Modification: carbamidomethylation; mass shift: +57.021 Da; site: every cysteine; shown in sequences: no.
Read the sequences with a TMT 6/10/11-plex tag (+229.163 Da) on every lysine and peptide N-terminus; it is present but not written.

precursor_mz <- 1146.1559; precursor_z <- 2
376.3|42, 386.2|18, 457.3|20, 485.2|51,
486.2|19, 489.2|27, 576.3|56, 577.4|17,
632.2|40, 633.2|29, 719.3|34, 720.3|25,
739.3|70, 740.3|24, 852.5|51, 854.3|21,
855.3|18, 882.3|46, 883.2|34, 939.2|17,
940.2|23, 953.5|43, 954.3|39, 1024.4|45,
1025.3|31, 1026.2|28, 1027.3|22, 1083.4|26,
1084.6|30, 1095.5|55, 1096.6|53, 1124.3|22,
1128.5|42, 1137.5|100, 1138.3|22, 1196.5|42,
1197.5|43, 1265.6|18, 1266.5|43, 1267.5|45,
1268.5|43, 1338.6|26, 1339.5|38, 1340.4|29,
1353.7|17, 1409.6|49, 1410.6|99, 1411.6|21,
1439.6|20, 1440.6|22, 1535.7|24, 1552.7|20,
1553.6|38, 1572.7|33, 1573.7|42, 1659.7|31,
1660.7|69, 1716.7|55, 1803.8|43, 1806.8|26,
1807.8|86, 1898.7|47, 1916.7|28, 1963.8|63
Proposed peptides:
1. VGVFSYGSGLAATLYSLK, probability 99%
Precursor error: -0.3 ppm
Intensity explained: 49%
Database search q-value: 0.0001
Source protein: Hydroxymethylglutaryl-CoA synthase, cytoplasmic (Hmgcs1, Q8JZK9)
Precursor neutral mass: 2290.297 Da
Order not fixed by the main ion series: V1-G2
What each peak is: 739.3 = y4, 576.3 = y3, 1095.5 = y8, 852.5 = y5, 485.2 = b3, 1409.6 = y12, 882.3 = b6, 1267.5 = b11, 1024.4 = y7, 953.5 = y6, 1268.5 = b11 M+1, 1196.5 = b10, 376.3 = y1, 632.2 = b4, 719.3 = b5, 883.2 = b6 M+1, 1572.7 = y13, 1659.7 = y14, 1025.3 = y7 M+1, 489.2 = y2, 1083.4 = b9, 1338.6 = b12, 1806.8 = y15, 1535.7 = b14-NH3, 740.3 = y4 M+1, 1440.6 = b13 M+1, 854.3 = a6, 1439.6 = b13, 457.3 = a3, 1552.7 = b14, 486.2 = b3 M+1, 386.2 = b2, 1265.6 = y10, 939.2 = b7, 577.4 = y3 M+1

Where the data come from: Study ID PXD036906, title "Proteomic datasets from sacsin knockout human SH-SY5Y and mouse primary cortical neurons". The sample comes from Mus musculus. The proteins were cleaved with trypsin. Peptide fragmentation: CID. Low-resolution MS/MS; allow 0.5 m/z on fragment masses.